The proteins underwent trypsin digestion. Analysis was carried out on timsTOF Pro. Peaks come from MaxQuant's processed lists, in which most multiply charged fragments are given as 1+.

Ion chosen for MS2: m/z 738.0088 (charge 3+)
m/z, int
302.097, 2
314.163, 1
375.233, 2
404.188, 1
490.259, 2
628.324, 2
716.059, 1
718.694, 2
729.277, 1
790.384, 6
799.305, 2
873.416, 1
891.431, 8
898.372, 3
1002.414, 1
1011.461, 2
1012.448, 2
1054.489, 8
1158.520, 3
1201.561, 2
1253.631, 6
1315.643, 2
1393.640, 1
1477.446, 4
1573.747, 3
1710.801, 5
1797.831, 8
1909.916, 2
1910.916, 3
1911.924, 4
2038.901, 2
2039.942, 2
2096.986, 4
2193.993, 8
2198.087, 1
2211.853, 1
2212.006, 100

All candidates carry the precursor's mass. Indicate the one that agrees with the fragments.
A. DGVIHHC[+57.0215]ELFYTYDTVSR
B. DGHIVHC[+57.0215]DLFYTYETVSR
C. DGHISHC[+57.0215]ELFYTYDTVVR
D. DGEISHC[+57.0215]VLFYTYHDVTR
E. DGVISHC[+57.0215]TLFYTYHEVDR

Choose D, DGEISHC[+57.0215]VLFYTYHDVTR.

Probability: 99%
Annotated peaks: 302.10 [b3]; 314.16 [y5++]; 375.23 [y3]; 490.26 [y4]; 790.38 [y6]; 799.31 [b7]; 873.42 [y7-H2O]; 891.43 [y7]; 898.37 [b8]; 1011.46 [b9]; 1054.49 [y8]; 1158.52 [b10]; 1201.56 [y9]; 1573.75 [y12]; 1710.80 [y13]; 1797.83 [y14]; 1910.92 [y15]; 1911.92 [y15 isotope]; 2039.94 [y16]; 2096.99 [y17]; 2212.01 [precursor]